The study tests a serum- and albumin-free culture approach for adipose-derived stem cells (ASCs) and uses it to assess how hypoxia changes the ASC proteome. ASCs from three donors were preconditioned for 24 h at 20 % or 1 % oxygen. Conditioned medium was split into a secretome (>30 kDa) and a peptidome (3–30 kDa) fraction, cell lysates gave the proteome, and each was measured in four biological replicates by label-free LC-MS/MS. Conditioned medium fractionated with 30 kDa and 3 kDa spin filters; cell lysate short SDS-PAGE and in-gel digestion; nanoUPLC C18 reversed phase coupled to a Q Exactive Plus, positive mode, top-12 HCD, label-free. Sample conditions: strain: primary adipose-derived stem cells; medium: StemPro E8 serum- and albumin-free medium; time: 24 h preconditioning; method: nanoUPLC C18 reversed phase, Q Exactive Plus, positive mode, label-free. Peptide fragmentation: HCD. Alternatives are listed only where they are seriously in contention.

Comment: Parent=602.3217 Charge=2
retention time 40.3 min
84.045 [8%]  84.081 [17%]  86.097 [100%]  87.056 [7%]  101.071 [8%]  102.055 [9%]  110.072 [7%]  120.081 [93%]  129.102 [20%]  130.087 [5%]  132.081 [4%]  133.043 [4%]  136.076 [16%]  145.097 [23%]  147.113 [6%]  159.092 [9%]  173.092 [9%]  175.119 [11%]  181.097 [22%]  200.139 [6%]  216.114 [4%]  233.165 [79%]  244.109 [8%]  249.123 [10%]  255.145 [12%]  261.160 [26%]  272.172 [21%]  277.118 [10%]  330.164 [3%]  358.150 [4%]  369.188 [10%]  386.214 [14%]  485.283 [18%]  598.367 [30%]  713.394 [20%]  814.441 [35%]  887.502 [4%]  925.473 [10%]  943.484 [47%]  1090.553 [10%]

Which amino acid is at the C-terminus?
Arginine, i.e. R.

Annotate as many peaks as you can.
  84.045 immonium E-H2O
  86.097 immonium L/I
  87.056 immonium N
  102.055 immonium E
  120.081 immonium F
  175.119 y1+
  233.165 a2+
  249.123 int. FE-CO
  255.145 y2-NH3+
  261.160 b2+
  272.172 y2+
  277.118 int. FE
  330.164 int. TDL
  369.188 y3-NH3+
  386.214 y3+
  485.283 y4+
  598.367 y5+
  713.394 y6+
  814.441 y7+
  925.473 y8-H2O+
  943.484 y8+
  1090.553 y9+

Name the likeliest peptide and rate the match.
LFETDLVNPR
Certainty: very high
Also possible: none found

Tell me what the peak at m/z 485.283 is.
The peak at m/z 485.283 is the ion y4+, which here means the last 4 residues (VNPR), charge 1+.